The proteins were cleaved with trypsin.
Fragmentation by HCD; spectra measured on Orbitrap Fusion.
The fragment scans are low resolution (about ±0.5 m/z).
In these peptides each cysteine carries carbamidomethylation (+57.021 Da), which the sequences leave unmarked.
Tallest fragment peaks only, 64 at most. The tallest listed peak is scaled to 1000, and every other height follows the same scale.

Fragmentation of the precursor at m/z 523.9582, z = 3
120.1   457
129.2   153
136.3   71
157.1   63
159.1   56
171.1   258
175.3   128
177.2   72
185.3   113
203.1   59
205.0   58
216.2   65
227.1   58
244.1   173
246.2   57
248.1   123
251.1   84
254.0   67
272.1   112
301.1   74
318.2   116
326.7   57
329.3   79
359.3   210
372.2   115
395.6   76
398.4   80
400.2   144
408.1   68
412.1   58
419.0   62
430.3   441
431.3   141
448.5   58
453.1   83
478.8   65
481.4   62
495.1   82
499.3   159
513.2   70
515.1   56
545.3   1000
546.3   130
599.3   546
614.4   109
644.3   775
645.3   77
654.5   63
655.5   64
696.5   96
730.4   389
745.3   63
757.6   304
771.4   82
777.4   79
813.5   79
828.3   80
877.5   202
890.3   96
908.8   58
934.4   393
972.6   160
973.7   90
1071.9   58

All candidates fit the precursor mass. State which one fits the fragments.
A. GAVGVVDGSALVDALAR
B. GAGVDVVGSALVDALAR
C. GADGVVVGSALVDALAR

The answer is C, GADGVVVGSALVDALAR.

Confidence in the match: 99%
Identified fragments: 175.3 y1, 246.2 y2, 359.3 y3, 430.3 y4, 545.3 y5, 644.3 y6, 972.6 y10, 129.2 b2, 244.1 b3, 301.1 b4, 400.2 b5, 499.3 b6, 813.5 b10, 513.2 b12^2+, 157.1 y1-18, 398.4 b10-18^2+, 216.2 a3, 372.2 b9^2+ or a5, 431.3 y4 iso1, 546.3 y5 iso1, 645.3 y6 iso1, 973.7 y10 iso1